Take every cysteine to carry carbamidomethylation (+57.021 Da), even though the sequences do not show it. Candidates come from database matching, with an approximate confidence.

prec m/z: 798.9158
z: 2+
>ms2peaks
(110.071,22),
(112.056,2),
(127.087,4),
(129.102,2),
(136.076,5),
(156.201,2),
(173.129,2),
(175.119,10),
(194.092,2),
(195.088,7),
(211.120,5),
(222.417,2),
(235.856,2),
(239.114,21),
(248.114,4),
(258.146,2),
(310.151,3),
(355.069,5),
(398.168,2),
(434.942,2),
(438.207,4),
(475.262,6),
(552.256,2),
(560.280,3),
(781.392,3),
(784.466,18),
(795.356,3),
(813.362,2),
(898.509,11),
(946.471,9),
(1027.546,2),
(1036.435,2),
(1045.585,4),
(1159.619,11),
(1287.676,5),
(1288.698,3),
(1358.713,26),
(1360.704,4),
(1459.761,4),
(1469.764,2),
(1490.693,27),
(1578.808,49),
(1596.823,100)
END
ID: HTAQNFNPLVATAGR - almost certain, 99%
Chemical formula: C69H109N23O21; Theoretical neutral mass: 1595.8168 Da; Error: +0.1 ppm; Matched intensity: 63%; Backbone bonds with an ion: 9 of 14; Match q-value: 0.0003; Measured neutral mass: 1595.817 Da; Order not fixed by the main ion series: P8-V10, A11-G14
Explained peaks:
175.119  y1 +R
475.262  y5
784.466  y8 +PLV
898.509  y9 +N
1045.585  y10 +F
1159.619  y11 +N
1287.676  y12 +Q
1358.713  y13 +A
1459.761  y14 +T
239.114  b2 +HT
310.151  b3 +A
438.207  b4 +Q
552.256  b5 +N
813.362  b7 +FN
795.356  b7-H2O
211.120  a2
1596.823  prec
110.071  imm H

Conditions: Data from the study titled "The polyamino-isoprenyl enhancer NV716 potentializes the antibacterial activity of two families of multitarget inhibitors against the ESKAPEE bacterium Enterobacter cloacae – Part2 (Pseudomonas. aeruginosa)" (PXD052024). This one is from Pseudomonas aeruginosa BWHPSA046. Experimental condition: strain: PAO1; material: total cell lysate; extract: streptavidin enrichment of desthiobiotin-clicked proteins. The peptides result from digestion with trypsin. Instrument for these spectra: Q Exactive Plus. Peaks come from MaxQuant's processed lists, in which most multiply charged fragments are given as 1+.